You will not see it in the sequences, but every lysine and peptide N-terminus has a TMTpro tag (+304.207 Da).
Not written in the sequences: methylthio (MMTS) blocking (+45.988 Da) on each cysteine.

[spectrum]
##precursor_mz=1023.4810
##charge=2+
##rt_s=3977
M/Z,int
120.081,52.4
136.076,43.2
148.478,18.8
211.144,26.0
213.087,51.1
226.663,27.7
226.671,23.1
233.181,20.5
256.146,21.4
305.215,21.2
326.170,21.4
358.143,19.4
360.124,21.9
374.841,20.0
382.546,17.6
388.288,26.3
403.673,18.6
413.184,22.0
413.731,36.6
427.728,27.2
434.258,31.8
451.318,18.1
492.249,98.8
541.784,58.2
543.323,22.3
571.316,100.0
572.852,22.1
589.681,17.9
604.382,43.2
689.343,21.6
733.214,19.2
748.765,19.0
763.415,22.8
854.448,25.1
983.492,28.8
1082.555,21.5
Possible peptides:
- EHPWEVM[Oxidation]PDLYFY (55%)
Neutral mass: 2044.947 Da
Peak annotations: 434.26 is b1 | 571.32 is b2 | 854.45 is b4 | 983.49 is b5 | 1082.56 is b6 | 541.78 is b6++ | 543.32 is a2 | 326.17 is int. PDL | 360.12 is int. M[Oxidation]PD | 413.18 is int. PWE | 120.08 is imm F | 136.08 is imm Y | 305.22 is cleaved tag

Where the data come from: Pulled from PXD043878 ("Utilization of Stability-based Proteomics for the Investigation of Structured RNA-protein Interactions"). The material is from Homo sapiens. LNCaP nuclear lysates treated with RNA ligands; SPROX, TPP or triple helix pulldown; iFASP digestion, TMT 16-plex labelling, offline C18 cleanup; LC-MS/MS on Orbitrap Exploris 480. Experimental condition: strain: LNCaP; material: nuclear lysate. Digestion protease: trypsin. The spectra come from Orbitrap Exploris 480, and fragmentation was by HCD.